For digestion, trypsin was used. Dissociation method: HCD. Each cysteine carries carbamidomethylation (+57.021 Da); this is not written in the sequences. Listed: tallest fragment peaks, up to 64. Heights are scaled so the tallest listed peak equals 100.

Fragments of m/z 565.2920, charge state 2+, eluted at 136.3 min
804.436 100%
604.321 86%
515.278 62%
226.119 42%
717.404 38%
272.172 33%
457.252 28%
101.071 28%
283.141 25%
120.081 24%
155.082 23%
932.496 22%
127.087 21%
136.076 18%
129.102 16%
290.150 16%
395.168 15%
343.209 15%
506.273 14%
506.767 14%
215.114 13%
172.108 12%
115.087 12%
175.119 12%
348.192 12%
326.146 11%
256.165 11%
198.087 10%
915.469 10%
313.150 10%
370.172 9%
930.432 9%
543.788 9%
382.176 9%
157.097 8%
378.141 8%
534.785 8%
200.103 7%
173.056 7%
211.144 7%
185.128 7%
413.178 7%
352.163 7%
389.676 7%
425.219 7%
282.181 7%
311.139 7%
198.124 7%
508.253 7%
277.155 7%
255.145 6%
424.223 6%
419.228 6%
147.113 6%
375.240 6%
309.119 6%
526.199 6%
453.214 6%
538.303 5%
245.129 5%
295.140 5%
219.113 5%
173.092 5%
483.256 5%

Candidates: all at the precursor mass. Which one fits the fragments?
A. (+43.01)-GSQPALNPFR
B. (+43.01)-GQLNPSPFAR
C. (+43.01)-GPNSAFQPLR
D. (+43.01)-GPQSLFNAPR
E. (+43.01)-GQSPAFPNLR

Which one? D, (+43.01)-GPQSLFNAPR. Matching b and y ions: 4 for A, 2 for B, 4 for C, 12 for D and 4 for E.

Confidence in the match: high
Fragment ions: Imm-Q at 101.071; Imm-F at 120.081; y1+ at 175.119; b2+ at 198.087; PQ-CO internal at 198.124; PQ internal at 226.119; y2-NH3+ at 255.145; y2+ at 272.172; NAP internal at 283.141; PQS-H2O internal at 295.140; b3-NH3+ at 309.119; PQS internal at 313.150; b3+ at 326.146; y3+ at 343.209; SLF internal at 348.192; b4-H2O+ at 395.168; b4+ at 413.178; y4+ at 457.252; y9-H2O++ at 506.273; y9-NH3++ at 506.767; b5-H2O+ at 508.253; y9++ at 515.278; y5+ at 604.321; y6+ at 717.404; y7+ at 804.436; y8-NH3+ at 915.469; y8+ at 932.496